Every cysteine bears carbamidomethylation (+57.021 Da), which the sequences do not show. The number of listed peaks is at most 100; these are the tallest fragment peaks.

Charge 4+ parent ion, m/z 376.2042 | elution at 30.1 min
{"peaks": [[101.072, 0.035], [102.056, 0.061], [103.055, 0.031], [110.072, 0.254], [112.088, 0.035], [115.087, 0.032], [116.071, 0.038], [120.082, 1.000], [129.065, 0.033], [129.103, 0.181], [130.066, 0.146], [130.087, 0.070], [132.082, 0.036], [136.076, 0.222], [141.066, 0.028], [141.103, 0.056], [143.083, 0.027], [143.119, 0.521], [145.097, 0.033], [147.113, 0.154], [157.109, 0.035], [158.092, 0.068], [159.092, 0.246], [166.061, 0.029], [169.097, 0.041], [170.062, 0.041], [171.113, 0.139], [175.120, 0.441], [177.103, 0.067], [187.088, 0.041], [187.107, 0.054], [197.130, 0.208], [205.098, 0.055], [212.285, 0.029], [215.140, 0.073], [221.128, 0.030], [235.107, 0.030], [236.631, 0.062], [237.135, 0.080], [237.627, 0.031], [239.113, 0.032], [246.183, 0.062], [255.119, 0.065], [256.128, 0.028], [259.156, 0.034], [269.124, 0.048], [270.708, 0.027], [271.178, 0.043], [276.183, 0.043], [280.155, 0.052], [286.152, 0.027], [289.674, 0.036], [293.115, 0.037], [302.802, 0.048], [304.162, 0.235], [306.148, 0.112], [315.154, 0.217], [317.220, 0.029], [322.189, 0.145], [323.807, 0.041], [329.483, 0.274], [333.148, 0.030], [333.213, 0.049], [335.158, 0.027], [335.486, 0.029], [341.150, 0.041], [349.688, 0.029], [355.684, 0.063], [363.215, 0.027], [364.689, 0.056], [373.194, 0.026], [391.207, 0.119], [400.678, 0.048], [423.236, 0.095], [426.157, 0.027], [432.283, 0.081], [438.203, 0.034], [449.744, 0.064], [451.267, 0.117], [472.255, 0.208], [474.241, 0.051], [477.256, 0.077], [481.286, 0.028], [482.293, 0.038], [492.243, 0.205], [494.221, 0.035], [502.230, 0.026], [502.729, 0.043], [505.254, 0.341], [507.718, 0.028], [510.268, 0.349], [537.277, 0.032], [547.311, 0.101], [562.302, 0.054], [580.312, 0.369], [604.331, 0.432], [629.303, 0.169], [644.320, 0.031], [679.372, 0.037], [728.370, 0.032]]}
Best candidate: RFSNVGLVHTSER (99%)
Modified residues: none | Monoisotopic mass: 1500.7797 Da | Error: +5.3 ppm | Matched intensity: 38% | Cleavages seen: 8 of 12 | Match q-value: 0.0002 | Order not shown by the fragments: R1-S3, G6-L7, T10-S11
Explained peaks: 102.056 [E immonium]; 110.072 [H immonium]; 112.088 [R-NH3 immonium]; 120.082 [F immonium]; 157.109 [y(1)-H2O]; 158.092 [y(1)-NH3]; 175.120 [y(1)]; 276.183 [a(2)]; 286.152 [y(2)-H2O]; 304.162 [y(2)]; 306.148 [y(5)-H2O++]; 315.154 [y(5)++]; 355.684 [y(6)-H2O++]; 363.215 [a(3)]; 364.689 [y(6)++]; 391.207 [b(3)]; 449.744 [y(8)++]; 451.267 [internal LVHT]; 477.256 [a(4)]; 492.243 [y(4)]; 505.254 [b(4)]; 629.303 [y(5)]; 644.320 [b(6)-NH3]; 728.370 [y(6)]

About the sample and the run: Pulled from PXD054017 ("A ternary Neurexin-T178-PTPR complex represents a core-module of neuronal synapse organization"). The study covers Mus musculus and Rattus norvegicus. The peptides result from digestion with trypsin. Fragmentation | HCD.